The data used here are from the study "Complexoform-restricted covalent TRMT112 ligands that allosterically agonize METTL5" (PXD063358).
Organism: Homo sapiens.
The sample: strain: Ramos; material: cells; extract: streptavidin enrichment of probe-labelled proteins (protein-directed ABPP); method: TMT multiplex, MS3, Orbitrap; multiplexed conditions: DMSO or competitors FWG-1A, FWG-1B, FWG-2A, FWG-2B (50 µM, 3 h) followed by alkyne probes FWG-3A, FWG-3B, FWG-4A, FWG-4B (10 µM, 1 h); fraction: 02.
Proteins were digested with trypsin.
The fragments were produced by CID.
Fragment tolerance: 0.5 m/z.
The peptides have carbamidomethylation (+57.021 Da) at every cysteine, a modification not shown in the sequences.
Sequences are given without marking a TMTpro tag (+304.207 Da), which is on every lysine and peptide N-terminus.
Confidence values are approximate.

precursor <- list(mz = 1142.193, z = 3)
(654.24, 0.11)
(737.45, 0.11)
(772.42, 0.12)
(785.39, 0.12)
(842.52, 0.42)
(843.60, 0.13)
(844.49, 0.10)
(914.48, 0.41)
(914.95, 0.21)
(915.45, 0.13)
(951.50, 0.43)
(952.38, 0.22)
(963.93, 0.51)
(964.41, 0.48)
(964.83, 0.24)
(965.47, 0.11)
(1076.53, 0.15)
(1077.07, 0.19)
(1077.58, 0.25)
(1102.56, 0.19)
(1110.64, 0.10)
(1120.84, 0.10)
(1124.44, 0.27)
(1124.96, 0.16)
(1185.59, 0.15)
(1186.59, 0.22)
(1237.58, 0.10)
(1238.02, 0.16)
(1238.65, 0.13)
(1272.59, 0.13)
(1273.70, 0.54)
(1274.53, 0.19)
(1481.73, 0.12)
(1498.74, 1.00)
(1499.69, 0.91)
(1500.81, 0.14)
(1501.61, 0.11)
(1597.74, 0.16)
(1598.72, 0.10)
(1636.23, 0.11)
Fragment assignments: 772.42 y7 | 1185.59 y11 | 1272.59 y12 +S | 1498.74 y14 +PE | 1597.74 y15 +V | 1076.53 y20^2 | 1238.02 y23^2 +GQH | 737.45 b4 | 951.50 b6 +VD | 1273.70 b9 +GQH | 785.39 b12^2 +PAQ | 914.48 b14^2 +EE | 963.93 b15^2 +V | 1120.84 b18^2 +PES | 1481.73 y14-NH3 | 952.38 b6 iso1 | 1274.53 b9 iso1 | 1499.69 y14 iso1 | 1598.72 y15 iso1
Proposed peptide: SSEEVDGQHPAQEEVPESPQTSGPEAENR (0.90)
Elemental formula: C134[13C]7H219N39[15N]2O58
Share of listed intensity explained: 59%
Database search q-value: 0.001
Protein match: CapZ-interacting protein (RCSD1, Q6JBY9)